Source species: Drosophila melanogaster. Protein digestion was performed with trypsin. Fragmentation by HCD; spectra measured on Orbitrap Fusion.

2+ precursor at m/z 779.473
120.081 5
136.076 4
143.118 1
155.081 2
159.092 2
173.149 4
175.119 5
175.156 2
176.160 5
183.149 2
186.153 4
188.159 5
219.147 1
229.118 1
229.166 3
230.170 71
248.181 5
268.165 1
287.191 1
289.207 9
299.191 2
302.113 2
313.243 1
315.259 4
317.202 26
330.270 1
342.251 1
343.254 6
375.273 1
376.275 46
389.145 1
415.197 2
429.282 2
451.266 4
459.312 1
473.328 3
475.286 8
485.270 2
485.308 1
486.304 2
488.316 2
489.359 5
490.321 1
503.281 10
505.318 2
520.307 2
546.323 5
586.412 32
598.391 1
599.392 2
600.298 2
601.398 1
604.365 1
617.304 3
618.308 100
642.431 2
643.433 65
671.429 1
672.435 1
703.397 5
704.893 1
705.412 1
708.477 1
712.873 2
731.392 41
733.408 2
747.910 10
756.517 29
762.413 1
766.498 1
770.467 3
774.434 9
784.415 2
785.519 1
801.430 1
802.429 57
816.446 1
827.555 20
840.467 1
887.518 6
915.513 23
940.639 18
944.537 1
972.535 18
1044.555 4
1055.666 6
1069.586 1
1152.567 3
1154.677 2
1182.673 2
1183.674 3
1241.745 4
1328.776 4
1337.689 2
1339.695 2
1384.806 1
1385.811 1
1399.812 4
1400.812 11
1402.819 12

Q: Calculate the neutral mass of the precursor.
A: First m/z − 1.00728, then × 2: 1556.931 Da.

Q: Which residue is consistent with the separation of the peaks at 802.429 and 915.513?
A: Gap of 113.084 observed, consistent with residue mass 113.084 for leucine or isoleucine (L/I).

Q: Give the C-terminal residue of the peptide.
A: K (lysine).

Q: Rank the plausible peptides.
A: (tmt)-SWDLALGPLK(tmt)
Confidence: 0.99
Competing matches: none in contention

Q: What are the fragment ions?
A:
- 618.308: b3
- 230.170: whole tag
- 643.433: y4
- 802.429: b5
- 376.275: y1
- 731.392: b4
- 586.412: y3
- 756.517: y5
- 317.202: b1
- 915.513: b6
- 827.555: y6
- 972.535: b7
- 940.639: y7
- 503.281: b2
- 289.207: a1
- 774.434: a5
- 475.286: a2
- 1055.666: y8
- 887.518: a6
- 703.397: a4
- 489.359: y2
- 1241.745: y9
- 770.467: parent-H2O++
- 1183.674: b9 M+1
- 302.113: WD internal
- 1154.677: a9
- 1182.673: b9
- 159.092: W immonium
- 600.298: b3-H2O
- 784.415: b5-H2O
- 415.197: WDL internal
- 485.270: b2-H2O
- 155.081: GP internal
- 944.537: a7
- 229.118: DL internal
- 268.165: LGP internal
- 1069.586: b8